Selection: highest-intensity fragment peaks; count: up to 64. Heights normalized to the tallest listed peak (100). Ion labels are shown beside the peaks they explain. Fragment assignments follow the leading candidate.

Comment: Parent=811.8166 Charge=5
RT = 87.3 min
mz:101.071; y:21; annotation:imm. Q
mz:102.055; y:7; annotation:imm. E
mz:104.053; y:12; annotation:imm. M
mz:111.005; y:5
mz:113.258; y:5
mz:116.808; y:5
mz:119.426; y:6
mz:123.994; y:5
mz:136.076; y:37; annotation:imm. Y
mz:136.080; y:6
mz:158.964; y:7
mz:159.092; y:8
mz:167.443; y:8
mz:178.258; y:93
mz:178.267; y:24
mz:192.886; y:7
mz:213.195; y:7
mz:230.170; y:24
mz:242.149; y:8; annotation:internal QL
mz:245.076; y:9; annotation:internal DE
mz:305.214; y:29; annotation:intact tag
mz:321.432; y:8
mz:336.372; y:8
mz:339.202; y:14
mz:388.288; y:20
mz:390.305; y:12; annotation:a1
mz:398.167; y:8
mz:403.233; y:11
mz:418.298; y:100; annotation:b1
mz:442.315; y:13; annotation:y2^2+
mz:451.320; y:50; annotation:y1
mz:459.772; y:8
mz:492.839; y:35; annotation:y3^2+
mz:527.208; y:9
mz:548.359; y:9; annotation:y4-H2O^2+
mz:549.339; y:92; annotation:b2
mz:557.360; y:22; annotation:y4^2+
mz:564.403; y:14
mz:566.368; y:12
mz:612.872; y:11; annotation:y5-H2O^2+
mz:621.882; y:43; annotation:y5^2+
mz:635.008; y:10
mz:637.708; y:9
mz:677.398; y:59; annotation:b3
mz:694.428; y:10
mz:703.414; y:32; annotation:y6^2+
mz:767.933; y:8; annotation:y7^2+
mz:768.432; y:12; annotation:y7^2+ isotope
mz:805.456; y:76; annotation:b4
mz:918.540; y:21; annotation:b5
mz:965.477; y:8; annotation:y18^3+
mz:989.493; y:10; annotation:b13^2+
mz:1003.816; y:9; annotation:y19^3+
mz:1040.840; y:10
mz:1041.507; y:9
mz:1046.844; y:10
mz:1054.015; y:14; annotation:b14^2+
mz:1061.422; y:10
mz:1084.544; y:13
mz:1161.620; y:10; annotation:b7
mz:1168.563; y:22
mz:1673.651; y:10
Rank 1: [TMTpro]-LMQQLQDLEEC[Carbamidomethyl]REELDADEYEETK[TMTpro]K[TMTpro] - near certain
Modified residues: a TMTpro tag on the N-terminus, carbamidomethylation on C11, a TMTpro tag on K24 and a TMTpro tag on K25
Monoisotopic mass: 4054.0333 Da
Explained intensity: 64%
Cleavages seen: 16 of 24
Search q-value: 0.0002
Protein: Protein LZIC (Lzic, Q8K3C3)

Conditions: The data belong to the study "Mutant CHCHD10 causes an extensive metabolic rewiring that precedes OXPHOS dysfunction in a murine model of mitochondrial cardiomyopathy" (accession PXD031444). The sample originates from Mus musculus. Experimental condition: material: heart. Enzyme used for proteolysis: trypsin. For these measurements the instrument was Orbitrap Fusion Lumos and fragmentation was done by HCD.